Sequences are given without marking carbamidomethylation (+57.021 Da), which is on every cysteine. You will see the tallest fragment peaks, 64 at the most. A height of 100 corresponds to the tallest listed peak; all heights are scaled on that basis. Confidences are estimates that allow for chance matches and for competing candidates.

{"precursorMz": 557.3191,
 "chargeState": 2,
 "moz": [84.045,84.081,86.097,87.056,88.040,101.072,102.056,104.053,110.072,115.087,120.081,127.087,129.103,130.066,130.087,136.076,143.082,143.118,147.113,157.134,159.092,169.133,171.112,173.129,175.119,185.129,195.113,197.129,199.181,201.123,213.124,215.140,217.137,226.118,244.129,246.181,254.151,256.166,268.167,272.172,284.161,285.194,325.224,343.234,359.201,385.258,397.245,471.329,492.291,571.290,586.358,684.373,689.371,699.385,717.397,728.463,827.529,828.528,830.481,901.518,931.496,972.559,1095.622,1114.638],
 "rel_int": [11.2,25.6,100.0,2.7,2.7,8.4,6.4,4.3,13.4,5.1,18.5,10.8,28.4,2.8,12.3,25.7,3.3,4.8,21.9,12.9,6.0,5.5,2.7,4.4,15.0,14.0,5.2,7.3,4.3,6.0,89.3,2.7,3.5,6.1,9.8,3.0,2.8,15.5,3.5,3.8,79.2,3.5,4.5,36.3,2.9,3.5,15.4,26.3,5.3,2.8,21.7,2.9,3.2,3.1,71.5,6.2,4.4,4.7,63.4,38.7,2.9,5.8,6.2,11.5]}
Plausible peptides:
  (fo)-IAALMDKPVK: 0.90
Modified residues: formylation on the N-terminus
Molecular formula: C50H88N12O14S
Calculated mass: 1112.6264 Da
Bonds covered: 9 of 9
Precursor neutral mass: 1112.624 Da
Stretches of unproven order: none
Marked peaks: 84.081 (Imm-K-NH3), 86.097 (Imm-L/I), 88.040 (Imm-D), 104.053 (Imm-M), 115.087 (internal AA-CO), 129.103 (y1-H2O), 130.087 (y1-NH3), 143.082 (internal AA), 147.113 (y1), 169.133 (internal PV-CO), 185.129 (a2), 195.113 (b2-H2O), 197.129 (internal PV), 213.124 (b2), 244.129 (internal DK), 246.181 (y2), 256.166 (a3), 284.161 (b3), 325.224 (y3-H2O), 343.234 (y3), 359.201 (y6^2), 397.245 (b4), 471.329 (y4), 586.358 (y5), 699.385 (y6-H2O), 717.397 (y6), 830.481 (y7), 901.518 (y8), 972.559 (y9)

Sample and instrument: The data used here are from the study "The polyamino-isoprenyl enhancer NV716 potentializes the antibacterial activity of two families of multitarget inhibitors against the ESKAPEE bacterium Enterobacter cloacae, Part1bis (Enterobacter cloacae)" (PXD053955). This sample is of Enterobacter cloacae origin. The sample: strain: ATCC 23355; material: cell lysate; extract: streptavidin enrichment of click-labelled proteins. Proteolytic enzyme: trypsin. Acquisition was done on Q Exactive Plus. Note that fragments of known charge are reported as if singly charged.